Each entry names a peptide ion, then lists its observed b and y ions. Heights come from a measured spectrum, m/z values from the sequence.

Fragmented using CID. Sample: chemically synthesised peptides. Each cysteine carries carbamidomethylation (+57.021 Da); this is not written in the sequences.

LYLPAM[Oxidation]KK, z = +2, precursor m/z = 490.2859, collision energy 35
147.113 2 y1
275.208 7 y2
277.155 68 b2
295.670 5 y5++
352.212 24 y6++
390.239 27 b3
417.233 10 b7++
422.243 5 y3
433.744 15 y7++
487.292 2 b4
590.333 100 y5
703.417 54 y6
705.364 12 b6
833.459 6 b7
866.480 6 y7

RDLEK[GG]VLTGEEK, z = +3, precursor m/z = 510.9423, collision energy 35
147.113 3 y1
257.635 14 b4++
272.135 11 b2
276.155 17 y2
338.679 4 y6++
378.704 36 b5++
385.219 17 b3
388.213 4 y7++
405.198 14 y3
428.238 45 b6++
462.219 40 y4
484.780 55 b7++
514.262 18 b4
535.304 23 b8++
563.267 88 y5
563.814 24 b9++
573.804 3 y9++
628.336 14 b10++
630.346 11 y10++
676.351 100 y6
692.857 13 b11++
756.400 17 b5
775.420 27 y7
855.468 14 b6

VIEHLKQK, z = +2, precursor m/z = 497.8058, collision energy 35
147.113 5 y1
213.160 34 b2
240.134 13 b4++
258.679 2 y4++
275.171 14 y2
327.208 11 y5++
342.202 9 b3
360.724 2 b6++
391.730 45 y6++
403.266 24 y3
424.753 10 b7++
448.272 50 y7++
479.261 46 b4
516.350 33 y4
592.345 50 b5
653.409 60 y5
720.440 29 b6
782.452 100 y6
848.499 23 b7
895.536 3 y7

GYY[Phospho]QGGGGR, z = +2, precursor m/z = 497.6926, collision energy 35
175.119 15 y1
221.092 13 b2
232.140 2 y2
266.135 4 y6++
289.162 15 y3
346.183 21 y4
387.650 9 y7++
403.205 74 y5
464.122 74 b3
469.182 30 y8++
531.263 53 y6
592.180 39 b4
649.202 15 b5
706.223 35 b6
763.245 2 b7
774.293 100 y7
820.266 4 b8

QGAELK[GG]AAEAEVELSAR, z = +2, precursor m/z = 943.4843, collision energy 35
333.188 20 y3
386.167 3 b4
437.735 2 y8++
446.272 22 y4
499.251 4 b5
575.315 41 y5
674.383 32 y6
694.362 15 y12++
741.389 9 b6
750.904 18 y13++
777.394 3 b14++
803.426 29 y7
812.426 5 b7
815.426 8 y14++
850.944 7 y15++
874.463 49 y8
879.455 4 y16++
883.463 4 b8
1003.505 44 y9
1012.506 5 b9
1074.543 62 y10
1083.543 3 b10
1145.580 100 y11
1212.585 3 b11
1311.654 3 b12
1387.718 19 y12
1440.697 2 b13
1500.802 5 y13
1553.781 2 b14
1640.813 1 b15

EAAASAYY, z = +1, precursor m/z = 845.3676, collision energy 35
272.124 2 b3
343.161 3 b4
345.145 5 y2
416.182 1 y3
430.193 8 b5
501.230 41 b6
503.214 7 y4
574.251 7 y5
645.288 9 y6
664.294 100 b7

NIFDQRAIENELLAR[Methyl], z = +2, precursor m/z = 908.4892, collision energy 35
373.256 2 y3
486.340 6 y4
599.849 2 y10++
601.302 1 b10++
615.382 1 y5
663.878 100 y11++
665.823 4 b11++
721.392 2 y12++
722.365 1 b12++
729.425 15 y6
774.389 3 b6
794.926 2 y13++
845.426 1 b7
851.468 1 y14++
858.468 8 y7
958.510 4 b8
971.552 5 y8
1042.589 14 y9
1087.553 11 b9
1201.596 1 b10
1330.639 8 b11
1443.723 4 b12
1556.807 3 b13
1627.844 9 b14

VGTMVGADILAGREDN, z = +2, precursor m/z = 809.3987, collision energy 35
258.145 2 b3
377.130 4 y3
389.185 9 b4
488.254 14 b5
533.231 11 y4
537.265 2 y10++
545.275 3 b6
565.775 3 y11++
590.253 60 y5
615.310 5 y12++
616.312 7 b7
621.337 9 b13++
661.290 64 y6
680.830 7 y13++
685.858 14 b14++
731.339 24 b8
743.372 88 b15++
759.865 8 y15++
774.374 49 y7
844.423 14 b9
887.458 19 y8
957.507 21 b10
1002.485 29 y9
1028.544 26 b11
1073.522 14 y10
1085.566 6 b12
1130.544 100 y11
1229.612 21 y12
1241.667 18 b13
1370.710 4 b14
1485.737 1 b15

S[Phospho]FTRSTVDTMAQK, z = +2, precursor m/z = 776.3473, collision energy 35
275.171 4 y2
346.208 11 y3
347.165 2 y6++
416.122 3 b3
430.189 3 b7++
447.223 1 y8++
477.249 4 y4
490.740 2 y9++
538.226 4 b9++
568.790 20 y10++
572.223 9 b4
578.297 100 y5
603.747 3 b10++
619.314 38 y11++
639.265 3 b11++
659.255 2 b5
693.324 81 y6
703.294 2 b12++
760.303 3 b6
792.392 2 y7
859.371 9 b7
893.440 11 y8
974.398 35 b8
980.472 14 y9
1075.446 4 b9
1206.486 6 b10
1277.523 11 b11
1405.582 9 b12

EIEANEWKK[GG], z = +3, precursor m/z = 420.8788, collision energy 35
243.134 1 b2
288.169 6 y3++
352.690 28 y4++
389.251 2 y2
409.711 100 y5++
445.230 95 y6++
500.740 29 b8++
509.751 87 y7++
566.293 1 y8++
575.330 3 y3

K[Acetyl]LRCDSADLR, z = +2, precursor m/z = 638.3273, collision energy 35
288.203 60 y2
494.729 2 b8++
496.733 2 y8++
551.271 1 b9++
561.299 12 y5
600.329 1 b4
715.356 16 b5
836.357 1 y7
988.452 100 b8
1101.536 3 b9

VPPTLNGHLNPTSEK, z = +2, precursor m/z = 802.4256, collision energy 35
363.187 1 y3
395.229 1 b4
508.313 5 b5
561.288 13 y5
605.315 3 y11++
622.356 3 b6
655.839 2 y12++
664.852 1 b13++
675.331 9 y6
679.377 2 b7
704.365 27 y13++
729.373 5 b14++
752.891 100 y14++
788.415 6 y7
816.436 2 b8
925.474 5 y8
929.520 6 b9
982.495 8 y9
1043.563 14 b10
1096.538 13 y10
1209.622 3 y11
1241.664 2 b12
1310.670 4 y12
1328.696 2 b13
1407.723 27 y13
1457.738 2 b14

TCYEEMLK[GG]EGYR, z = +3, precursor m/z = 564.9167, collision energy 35
175.119 4 y1
262.086 20 b2
262.627 2 y4++
338.182 5 y2
383.696 22 y5++
395.204 27 y3
425.149 3 b3
440.238 20 y6++
505.758 11 y7++
524.246 46 y4
554.192 14 b4
570.279 4 y8++
585.252 4 b8++
634.801 10 y9++
649.773 6 b9++
678.284 4 b10++
683.234 9 b5
716.332 100 y10++
759.816 2 b11++
766.384 21 y5
796.348 18 y11++
814.275 13 b6
879.468 4 y6
927.359 10 b7
1010.509 3 y7
1139.551 1 y8

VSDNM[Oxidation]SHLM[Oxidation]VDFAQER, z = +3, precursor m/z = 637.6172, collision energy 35
187.108 2 b2
302.135 1 b3
304.162 1 y2
325.666 1 y5++
416.178 1 b4
432.220 4 y3
450.698 2 b8++
503.257 8 y4
506.232 4 y8++
524.215 10 b9++
562.774 3 y9++
563.213 6 b5
573.750 3 b10++
631.303 4 y10++
650.245 13 b6
674.819 17 y11++
704.797 2 b12++
748.337 8 y12++
765.353 11 y6
787.304 5 b7
804.345 1 b14++
805.359 23 y13++
862.872 100 y14++
864.421 51 y7
868.866 2 b15++
900.388 2 b8
906.388 81 y15++
1011.456 2 y8
1047.423 2 b9